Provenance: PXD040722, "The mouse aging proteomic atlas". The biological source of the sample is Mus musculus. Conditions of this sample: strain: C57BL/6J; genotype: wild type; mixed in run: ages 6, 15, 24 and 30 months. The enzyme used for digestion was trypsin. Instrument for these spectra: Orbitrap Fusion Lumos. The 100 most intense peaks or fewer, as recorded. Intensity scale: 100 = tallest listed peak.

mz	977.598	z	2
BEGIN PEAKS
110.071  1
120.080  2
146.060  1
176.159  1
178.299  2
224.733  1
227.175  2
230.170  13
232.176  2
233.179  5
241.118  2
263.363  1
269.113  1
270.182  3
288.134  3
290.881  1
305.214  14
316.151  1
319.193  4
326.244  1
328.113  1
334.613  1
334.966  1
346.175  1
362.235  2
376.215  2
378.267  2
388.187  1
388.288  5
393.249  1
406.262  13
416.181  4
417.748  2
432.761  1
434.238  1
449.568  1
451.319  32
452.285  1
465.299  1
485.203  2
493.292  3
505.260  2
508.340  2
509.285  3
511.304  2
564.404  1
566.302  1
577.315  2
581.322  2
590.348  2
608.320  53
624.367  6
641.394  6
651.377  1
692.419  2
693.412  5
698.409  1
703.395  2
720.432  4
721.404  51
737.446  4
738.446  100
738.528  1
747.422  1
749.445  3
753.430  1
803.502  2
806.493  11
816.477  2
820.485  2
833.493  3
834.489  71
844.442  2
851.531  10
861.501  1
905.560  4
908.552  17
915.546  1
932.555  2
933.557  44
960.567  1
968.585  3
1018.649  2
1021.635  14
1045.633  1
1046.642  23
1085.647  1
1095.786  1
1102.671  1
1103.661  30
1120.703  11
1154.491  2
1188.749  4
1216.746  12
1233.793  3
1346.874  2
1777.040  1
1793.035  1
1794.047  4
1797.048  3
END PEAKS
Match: [TMTpro]-TSDLIVLGLPW[Trp->Kynurenin]K[TMTpro] (90%)
Mods: a TMTpro tag on the N-terminus, oxidation to kynurenine on W11 and a TMTpro tag on K12 | Molecular formula: C79[13C]14H154N16[15N]4O24 | Bond coverage: 11 of 11 | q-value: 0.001 | Protein: TAR DNA-binding protein 43 (Tardbp, Q921F2) | Residues: 103-114 | Organism: Mus musculus | Measured neutral mass: 1953.181 Da | Stretches of unproven order: none
Fragment matches: 227.175 is int LI, 270.182 is int VLG, 288.134 is int PW[Trp->Kynurenin], 305.214 is whole tag, 316.151 is int SDL, 326.244 is int LIV, 378.267 is a1, 406.262 is b1, 451.319 is y1, 465.299 is a2, 493.292 is b2, 608.320 is b3, 624.367 is y2-17, 641.394 is y2, 693.412 is a4, 703.395 is b4-18, 720.432 is y3-18, 721.404 is b4, 738.446 is y3, 806.493 is a5, 816.477 is b5-18, 834.489 is b5, 851.531 is y4, 905.560 is a6, 908.552 is y5, 915.546 is b6-18, 933.557 is b6, 968.585 is parent-18(2+), 1018.649 is a7, 1021.635 is y6, 1046.642 is b7, 1085.647 is b8-18, 1103.661 is b8, 1120.703 is y7, 1188.749 is a9, 1216.746 is b9, 1233.793 is y8, 1346.874 is y9